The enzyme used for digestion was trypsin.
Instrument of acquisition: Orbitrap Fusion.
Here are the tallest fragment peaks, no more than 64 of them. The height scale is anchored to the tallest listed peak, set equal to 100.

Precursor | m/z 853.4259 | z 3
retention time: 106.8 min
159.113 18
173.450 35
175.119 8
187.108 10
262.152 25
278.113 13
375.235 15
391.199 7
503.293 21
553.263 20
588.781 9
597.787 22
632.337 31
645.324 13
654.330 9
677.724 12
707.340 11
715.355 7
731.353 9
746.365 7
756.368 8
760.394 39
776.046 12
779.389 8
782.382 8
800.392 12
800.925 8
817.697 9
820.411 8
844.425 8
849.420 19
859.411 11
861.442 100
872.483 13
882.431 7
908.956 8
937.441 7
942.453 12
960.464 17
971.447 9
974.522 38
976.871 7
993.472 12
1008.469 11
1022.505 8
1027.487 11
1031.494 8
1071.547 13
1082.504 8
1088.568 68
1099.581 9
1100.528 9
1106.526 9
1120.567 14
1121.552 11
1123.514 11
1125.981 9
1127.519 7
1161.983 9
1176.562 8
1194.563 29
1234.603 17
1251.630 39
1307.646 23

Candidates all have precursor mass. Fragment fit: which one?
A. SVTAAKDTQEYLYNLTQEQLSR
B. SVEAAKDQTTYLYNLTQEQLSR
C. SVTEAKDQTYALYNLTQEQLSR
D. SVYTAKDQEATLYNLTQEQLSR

C, that is, SVTEAKDQTYALYNLTQEQLSR.

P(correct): 99%
Fragment annotation:
159.113  a2
175.119  y1
187.108  b2
262.152  y2
278.113  internal YN
375.235  y3
391.199  internal LYN
503.293  y4
553.263  b10-H2O++
588.781  b11-H2O++
597.787  b11++
632.337  y5
645.324  b12-H2O++
654.330  b12++
731.353  b7
760.394  y6
849.420  b15++
859.411  b8
861.442  y7
942.453  b9-H2O
960.464  b9
974.522  y8
1071.547  y18++
1088.568  y9
1123.514  b10
1176.562  b11-H2O
1194.563  b11
1234.603  y10-NH3
1251.630  y10
1307.646  b12